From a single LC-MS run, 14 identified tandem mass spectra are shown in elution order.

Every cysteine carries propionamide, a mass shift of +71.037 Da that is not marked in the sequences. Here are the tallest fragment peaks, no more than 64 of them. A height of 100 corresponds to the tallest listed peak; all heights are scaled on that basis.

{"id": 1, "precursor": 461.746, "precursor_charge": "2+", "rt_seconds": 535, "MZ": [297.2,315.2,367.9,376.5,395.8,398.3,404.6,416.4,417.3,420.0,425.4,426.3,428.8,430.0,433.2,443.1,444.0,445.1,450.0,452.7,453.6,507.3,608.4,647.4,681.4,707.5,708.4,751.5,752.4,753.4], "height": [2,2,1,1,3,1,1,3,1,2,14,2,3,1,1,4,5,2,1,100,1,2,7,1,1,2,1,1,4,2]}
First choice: GGTVTSSVSK - 99%
Bonds covered: 2 of 9 | Order taken from the database: G1-V4, S6-K10
Matched peaks: 452.7 prec-H2O^2, 608.4 y6, 395.8 y8-H2O^2, 416.4 b5, 297.2 b4-H2O

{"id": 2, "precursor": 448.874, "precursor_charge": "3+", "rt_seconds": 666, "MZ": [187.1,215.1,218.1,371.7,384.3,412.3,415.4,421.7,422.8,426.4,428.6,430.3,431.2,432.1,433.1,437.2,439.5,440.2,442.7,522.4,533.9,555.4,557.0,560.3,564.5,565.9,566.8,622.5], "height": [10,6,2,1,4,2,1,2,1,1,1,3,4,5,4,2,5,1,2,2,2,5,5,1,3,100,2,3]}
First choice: TLSM(+15.99)EPGHEEAK - 90%
Bonds covered: 5 of 11 | Order taken from the database: M4-E5, P6-E10, A11-K12
Matched peaks: 565.9 y10^2, 187.1 a2, 215.1 b2, 384.3 y7^2, 431.2 b4-H2O, 564.5 b10^2, 622.5 y11^2, 522.4 y9^2

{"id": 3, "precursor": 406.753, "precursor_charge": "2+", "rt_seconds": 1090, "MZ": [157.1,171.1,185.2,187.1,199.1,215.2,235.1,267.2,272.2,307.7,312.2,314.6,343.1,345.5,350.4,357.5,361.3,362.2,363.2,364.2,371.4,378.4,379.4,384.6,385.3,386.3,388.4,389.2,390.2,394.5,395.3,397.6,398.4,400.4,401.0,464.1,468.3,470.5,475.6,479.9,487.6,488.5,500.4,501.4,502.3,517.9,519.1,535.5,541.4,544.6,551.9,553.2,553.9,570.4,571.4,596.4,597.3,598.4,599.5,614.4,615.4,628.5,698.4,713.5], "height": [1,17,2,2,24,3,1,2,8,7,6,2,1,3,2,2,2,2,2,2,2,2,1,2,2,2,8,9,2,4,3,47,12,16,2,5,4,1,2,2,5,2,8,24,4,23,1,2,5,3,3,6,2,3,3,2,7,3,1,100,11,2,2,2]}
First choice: VVLTQPR - 99%
Bonds covered: 4 of 6 | Order taken from the database: P6-R7
Matched peaks: 614.4 y5, 397.6 prec-H2O^2, 199.1 b2, 501.4 y4, 171.1 a2, 400.4 y3, 615.4 y5 M+1, 272.2 y2, 307.7 y5^2, 597.3 y5-NH3, 312.2 b3, 541.4 b5, 502.3 y4 M+1, 598.4 y5-NH3 M+1

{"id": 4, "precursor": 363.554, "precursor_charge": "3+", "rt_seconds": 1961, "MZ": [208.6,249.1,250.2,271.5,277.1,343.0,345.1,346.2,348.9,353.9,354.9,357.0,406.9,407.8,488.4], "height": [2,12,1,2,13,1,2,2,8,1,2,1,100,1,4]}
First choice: IYPAIDIKR - 90%
Bonds covered: 3 of 8 | Order taken from the database: P3-D6, I7-R9
Matched peaks: 406.9 y7^2, 277.1 b2, 249.1 a2, 488.4 y8^2, 208.6 y3^2

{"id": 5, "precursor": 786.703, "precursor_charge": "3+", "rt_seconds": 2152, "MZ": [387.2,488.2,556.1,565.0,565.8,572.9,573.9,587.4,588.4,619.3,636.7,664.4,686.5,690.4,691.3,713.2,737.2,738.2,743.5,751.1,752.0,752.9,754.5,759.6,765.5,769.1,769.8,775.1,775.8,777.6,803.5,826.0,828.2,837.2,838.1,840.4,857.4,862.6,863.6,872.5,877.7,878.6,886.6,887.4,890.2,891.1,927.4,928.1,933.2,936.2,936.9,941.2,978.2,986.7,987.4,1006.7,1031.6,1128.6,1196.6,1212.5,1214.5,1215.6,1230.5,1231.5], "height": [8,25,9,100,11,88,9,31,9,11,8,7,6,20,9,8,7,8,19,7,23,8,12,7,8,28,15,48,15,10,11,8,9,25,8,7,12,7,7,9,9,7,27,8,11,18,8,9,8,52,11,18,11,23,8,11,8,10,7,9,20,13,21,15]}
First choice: TGSSGYQTTQNYGGVNGVVTPDR - 90%
Bonds covered: 6 of 22 | Order taken from the database: T1-V15, P21-R23
Matched peaks: 936.2 b19^2, 587.4 y5, 886.6 b18^2, 488.2 y4, 837.2 b17^2, 986.7 b20^2, 743.5 y7, 857.4 y8, 588.4 y5 M+1, 387.2 y3, 840.4 y8-NH3, 686.5 y6

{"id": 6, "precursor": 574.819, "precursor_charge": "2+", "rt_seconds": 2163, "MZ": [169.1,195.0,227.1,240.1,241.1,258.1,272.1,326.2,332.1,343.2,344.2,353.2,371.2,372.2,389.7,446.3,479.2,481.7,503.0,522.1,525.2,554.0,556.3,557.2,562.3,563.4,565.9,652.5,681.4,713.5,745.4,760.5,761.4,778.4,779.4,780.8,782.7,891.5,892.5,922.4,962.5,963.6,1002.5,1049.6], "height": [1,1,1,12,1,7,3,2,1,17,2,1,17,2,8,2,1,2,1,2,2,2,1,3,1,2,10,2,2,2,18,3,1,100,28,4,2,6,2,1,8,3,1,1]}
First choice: VSALPTTFGQK - 99%
Bonds covered: 7 of 10 | Order taken from the database: P5-T7, G9-Q10
Matched peaks: 778.4 y7, 779.4 y7 M+1, 343.2 a4, 371.2 b4, 240.1 b3-H2O, 565.9 prec-H2O^2, 389.7 y7^2, 962.5 y9, 891.5 y8, 760.5 y7-H2O, 963.6 y9 M+1, 525.2 y10^2, 652.5 b7-H2O, 481.7 y9^2, 446.3 y8^2, 372.2 b4 M+1, 892.5 y8 M+1, 479.2 y4, 1002.5 b10, 332.1 y3

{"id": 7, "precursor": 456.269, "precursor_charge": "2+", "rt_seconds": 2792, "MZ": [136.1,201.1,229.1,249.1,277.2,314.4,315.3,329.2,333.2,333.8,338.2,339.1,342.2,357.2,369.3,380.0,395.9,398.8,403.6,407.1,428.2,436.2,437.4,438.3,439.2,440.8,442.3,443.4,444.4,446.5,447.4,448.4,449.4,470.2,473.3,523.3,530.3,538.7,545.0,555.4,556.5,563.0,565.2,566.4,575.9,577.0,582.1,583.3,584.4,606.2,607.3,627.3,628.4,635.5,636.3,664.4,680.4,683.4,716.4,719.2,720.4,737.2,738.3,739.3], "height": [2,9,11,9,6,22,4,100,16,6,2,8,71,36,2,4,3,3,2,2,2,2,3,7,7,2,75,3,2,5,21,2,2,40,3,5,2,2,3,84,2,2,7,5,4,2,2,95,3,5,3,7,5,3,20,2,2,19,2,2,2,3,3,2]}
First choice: DLQLLPGR - 99%
Bonds covered: 6 of 7 | Order taken from the database: G7-R8
Matched peaks: 329.2 y3 or a3, 583.3 b5, 555.4 y5, 442.3 y4, 342.2 y6^2, 470.2 b4, 357.2 b3, 447.4 prec-H2O^2, 683.4 y6, 229.1 b2, 201.1 a2, 339.1 b3-H2O, 565.2 b5-H2O, 584.4 b5 M+1, 398.8 y7^2, 443.4 y4 M+1, 720.4 b7-NH3, 556.5 y5 M+1, 680.4 b6

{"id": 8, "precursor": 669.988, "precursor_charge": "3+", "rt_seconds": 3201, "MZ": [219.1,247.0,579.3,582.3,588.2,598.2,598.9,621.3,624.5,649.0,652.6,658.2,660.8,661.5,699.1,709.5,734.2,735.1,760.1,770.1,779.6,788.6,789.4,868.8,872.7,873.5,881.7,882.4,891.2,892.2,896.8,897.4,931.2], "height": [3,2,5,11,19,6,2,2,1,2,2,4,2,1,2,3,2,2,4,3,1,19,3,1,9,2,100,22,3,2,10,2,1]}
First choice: FVWGTNLDEASNDIRDR - 90%
Bonds covered: 3 of 16 | Order taken from the database: F1-V2, W3-G4, N6-R17
Matched peaks: 881.7 y15^2, 588.2 y15^3, 788.6 y14^2 or y6, 582.3 y15-H2O^3 or y15-NH3^3, 872.7 y15-H2O^2, 760.1 y13^2, 219.1 a2, 709.5 y12^2, 247.0 b2

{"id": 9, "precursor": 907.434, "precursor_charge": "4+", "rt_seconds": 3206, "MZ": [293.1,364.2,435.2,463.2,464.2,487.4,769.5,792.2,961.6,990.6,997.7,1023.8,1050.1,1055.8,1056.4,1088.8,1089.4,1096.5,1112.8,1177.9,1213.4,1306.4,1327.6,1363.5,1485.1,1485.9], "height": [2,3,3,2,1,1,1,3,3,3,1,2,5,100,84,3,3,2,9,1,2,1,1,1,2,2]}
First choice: YEAVPVSGVDNAAYYYSTYSEGKDEVPVSPNKK - 90%
Bonds covered: 7 of 32 | Order taken from the database: Y1-E2, P5-V6, G8-K23, D24-V26, P27-K33
Matched peaks: 1055.8 y29^3, 1112.8 y10, 364.2 b3, 1088.8 y30^3, 961.6 y26^3, 990.6 y27^3, 463.2 b4, 1485.1 y27^2, 293.1 b2, 769.5 y7

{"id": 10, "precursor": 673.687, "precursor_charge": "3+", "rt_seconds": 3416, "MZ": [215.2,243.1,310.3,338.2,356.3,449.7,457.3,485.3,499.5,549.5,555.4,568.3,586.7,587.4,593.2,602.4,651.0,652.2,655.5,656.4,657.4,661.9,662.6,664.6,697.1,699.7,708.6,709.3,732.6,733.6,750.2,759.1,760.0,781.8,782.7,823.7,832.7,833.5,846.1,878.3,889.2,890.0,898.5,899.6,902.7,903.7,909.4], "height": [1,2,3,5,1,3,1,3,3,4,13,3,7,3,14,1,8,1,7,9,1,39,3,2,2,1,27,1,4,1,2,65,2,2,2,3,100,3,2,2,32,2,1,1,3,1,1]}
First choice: ELIFTDCEVPKENILGK - 99%
Bonds covered: 7 of 16 | Order taken from the database: E1-L2, C7-E8, P10-K17
Matched peaks: 832.7 y14^2, 759.1 y13^2, 889.2 y15^2, 708.6 y12^2, 593.2 y15^3, 555.4 y14^3 or y10-NH3^2, 656.4 y6-NH3, 651.0 y11^2, 655.5 y6-H2O, 338.2 b3-H2O, 485.3 b4-H2O, 449.7 y8^2, 499.5 y9^2, 657.4 y6-NH3 M+1

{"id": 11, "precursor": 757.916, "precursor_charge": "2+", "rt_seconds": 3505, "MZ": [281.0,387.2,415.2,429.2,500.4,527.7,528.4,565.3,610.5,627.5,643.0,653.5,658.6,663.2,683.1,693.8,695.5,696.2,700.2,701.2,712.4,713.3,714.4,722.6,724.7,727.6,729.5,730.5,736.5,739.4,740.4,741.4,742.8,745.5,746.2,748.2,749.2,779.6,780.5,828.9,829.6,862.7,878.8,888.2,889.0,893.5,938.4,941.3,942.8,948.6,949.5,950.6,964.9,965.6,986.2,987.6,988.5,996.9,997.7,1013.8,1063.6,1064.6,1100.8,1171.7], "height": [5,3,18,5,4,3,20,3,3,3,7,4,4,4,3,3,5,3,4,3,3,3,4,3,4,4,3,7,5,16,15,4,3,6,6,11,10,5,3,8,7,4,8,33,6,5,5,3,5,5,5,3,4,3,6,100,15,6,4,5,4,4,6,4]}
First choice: MVIAIPSGITEVER - 90%
Bonds covered: 4 of 13 | Order taken from the database: M1-I3, P6-S7, G8-R14
Matched peaks: 987.6 y9, 528.4 b5, 415.2 b4, 988.5 y9 M+1, 500.4 a5, 1171.7 y11, 729.5 y6-NH3, 712.4 b7, 965.6 b10-H2O, 387.2 a4

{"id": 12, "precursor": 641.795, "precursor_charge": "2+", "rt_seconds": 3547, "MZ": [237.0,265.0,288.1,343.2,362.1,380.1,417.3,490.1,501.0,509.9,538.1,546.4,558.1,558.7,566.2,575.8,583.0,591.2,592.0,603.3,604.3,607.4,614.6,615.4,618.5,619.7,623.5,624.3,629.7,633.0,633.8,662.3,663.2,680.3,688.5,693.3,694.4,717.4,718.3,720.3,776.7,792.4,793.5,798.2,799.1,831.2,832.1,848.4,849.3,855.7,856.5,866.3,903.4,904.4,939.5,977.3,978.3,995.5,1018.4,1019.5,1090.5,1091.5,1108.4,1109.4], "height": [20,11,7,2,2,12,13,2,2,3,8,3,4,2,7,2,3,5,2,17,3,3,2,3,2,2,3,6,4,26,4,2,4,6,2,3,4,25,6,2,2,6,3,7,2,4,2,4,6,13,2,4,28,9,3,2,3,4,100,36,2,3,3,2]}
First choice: TYDWNWELR - 99%
Bonds covered: 8 of 8 | Order taken from the database: none
Matched peaks: 1018.4 y7, 1019.5 y7 M+1, 903.4 y6, 633.0 prec-H2O^2, 717.4 y5, 237.0 a2, 603.3 y4, 417.3 y3, 380.1 b3, 265.0 b2, 904.4 y6 M+1, 566.2 b4, 288.1 y2, 849.3 b6-NH3, 718.3 y5 M+1, 680.3 b5, 591.2 y8^2, 866.3 b6, 848.4 b6-H2O, 663.2 b5-NH3, 995.5 b7, 1091.5 b8-NH3, 978.3 b7-NH3, 1108.4 b8, 509.9 y7^2, 604.3 y4 M+1, 1109.4 b8 M+1, 977.3 b7-H2O, 362.1 b3-H2O

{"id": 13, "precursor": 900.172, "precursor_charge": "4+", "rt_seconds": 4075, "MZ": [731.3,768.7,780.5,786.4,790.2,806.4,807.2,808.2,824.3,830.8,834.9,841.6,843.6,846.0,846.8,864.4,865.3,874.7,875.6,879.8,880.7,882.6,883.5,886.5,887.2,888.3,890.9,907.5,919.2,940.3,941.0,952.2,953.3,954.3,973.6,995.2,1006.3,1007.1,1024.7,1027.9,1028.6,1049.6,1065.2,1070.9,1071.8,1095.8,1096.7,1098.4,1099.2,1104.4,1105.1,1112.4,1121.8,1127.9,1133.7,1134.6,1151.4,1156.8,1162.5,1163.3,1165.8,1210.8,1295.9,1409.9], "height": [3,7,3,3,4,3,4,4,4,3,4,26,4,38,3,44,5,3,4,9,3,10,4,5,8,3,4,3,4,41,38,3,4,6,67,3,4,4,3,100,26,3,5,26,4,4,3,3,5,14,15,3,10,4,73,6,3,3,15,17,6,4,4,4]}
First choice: LSSTEYVVEGDDLHFVNNPAM(+15.99)QQFWDDIRR - 90%
Bonds covered: 6 of 29 | Order taken from the database: L1-S3, V8-E9, G10-R30
Matched peaks: 1027.9 y25^3, 973.6 y24^3, 864.4 y21^3, 940.3 y23^3, 1070.9 y26^3, 1162.5 b11-H2O or y29^3, 1104.4 y27^3, 780.5 b7

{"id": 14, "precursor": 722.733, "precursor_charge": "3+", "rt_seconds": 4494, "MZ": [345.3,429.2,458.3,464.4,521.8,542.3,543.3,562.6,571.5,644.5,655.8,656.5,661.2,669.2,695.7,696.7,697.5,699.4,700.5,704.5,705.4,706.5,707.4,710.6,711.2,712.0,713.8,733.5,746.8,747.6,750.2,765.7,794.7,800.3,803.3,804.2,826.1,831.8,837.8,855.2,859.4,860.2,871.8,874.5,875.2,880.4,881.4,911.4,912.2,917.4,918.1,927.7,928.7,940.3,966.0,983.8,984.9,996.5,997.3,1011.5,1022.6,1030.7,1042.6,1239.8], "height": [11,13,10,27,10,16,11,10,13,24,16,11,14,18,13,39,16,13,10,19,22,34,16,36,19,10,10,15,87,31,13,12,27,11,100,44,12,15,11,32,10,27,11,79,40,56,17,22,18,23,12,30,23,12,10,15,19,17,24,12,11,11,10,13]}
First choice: VVILDEPTSGLDPMQIIGIR - 90%
Bonds covered: 11 of 19 | Order taken from the database: D5-G10, P13-M14
Matched peaks: 855.2 b16^2, 927.7 y8, 464.4 y8^2, 911.4 b17^2, 984.9 y18^2, 669.2 b13^2 or b6, 996.5 b19^2, 1239.8 b12, 571.5 y5, 699.4 y6, 1011.5 b10, 940.3 b18^2, 871.8 y16^2, 345.3 y3, 1042.6 y9, 458.3 y4

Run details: Metaproteomics of a methanogenic limonene-degrading enrichment culture containing Methanosaeta and the Omnitrophica (OP3) epibiont Candidatus Velamenicoccus archaeovorus, to study its predatory metabolism. Two replicate cultures were split by differential centrifugation into three cell fractions (10kS cells, 100S aggregates, 100S cells), each separated by SDS-PAGE into 10 gel slices. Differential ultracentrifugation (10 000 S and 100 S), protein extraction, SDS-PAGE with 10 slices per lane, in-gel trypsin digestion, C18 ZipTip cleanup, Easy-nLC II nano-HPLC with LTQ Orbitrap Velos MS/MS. Sample conditions: run type: fraction series; organism: Methanosaeta and Candidatus Velamenicoccus archaeovorus (enrichment culture); material: cells; medium: methanogenic medium with limonene as carbon source; extract: 10 000 S pellet (10kS cells); fraction: gel slice 02. Proteins were cut into peptides with trypsin. Which instrument and fragmentation? LTQ Orbitrap Velos and CID. Fragment m/z values are accurate only to about 0.5.